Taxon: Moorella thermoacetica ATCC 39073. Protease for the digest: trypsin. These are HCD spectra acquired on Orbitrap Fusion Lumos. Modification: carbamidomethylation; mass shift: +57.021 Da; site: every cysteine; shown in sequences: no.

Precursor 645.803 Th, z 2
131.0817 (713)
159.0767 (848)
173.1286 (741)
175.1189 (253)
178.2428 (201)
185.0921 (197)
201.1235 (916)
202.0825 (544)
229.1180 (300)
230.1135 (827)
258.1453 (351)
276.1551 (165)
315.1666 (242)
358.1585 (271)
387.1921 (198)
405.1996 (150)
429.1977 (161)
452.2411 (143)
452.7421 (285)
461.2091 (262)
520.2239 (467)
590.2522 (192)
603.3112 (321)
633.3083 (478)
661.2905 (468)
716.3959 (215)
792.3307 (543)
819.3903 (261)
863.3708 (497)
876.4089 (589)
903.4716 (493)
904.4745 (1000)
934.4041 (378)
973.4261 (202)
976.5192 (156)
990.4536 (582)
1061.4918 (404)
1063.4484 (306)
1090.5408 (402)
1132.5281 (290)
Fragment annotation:
mz,ion
276.1551,y2
405.1996,y3
520.2239,y4
633.3083,y5
819.3903,y6
876.4089,y7
990.4536,y8
1061.4918,y9
1132.5281,y10
159.0767,b2
230.1135,b3
258.1453,y2-H2O
387.1921,y3-H2O
973.4261,y8-NH3
131.0817,a2
Possible sequences: {"SAAANGWLDEEK": "99%"}
Explained intensity: 41%; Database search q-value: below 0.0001; Protein: Delta-aminolevulinic acid dehydratase (Moth_1246, Q2RJ29); Residues: 283-294; Taxon: Moorella thermoacetica; Neutral mass: 1289.591 Da; Order not fixed by the main ion series: S1-A2, E11-K12
Probable co-eluting peptide: DIEAAMAEGNDR, 2+, precursor 646.28. Ions: y1 175.1189, b2 229.1180, b3 358.1585, b4 429.1977, y4 461.2091, y5 590.2522, y6 661.2905, y7 792.3307, y8 863.3708, y9 934.4041, y10 1063.4484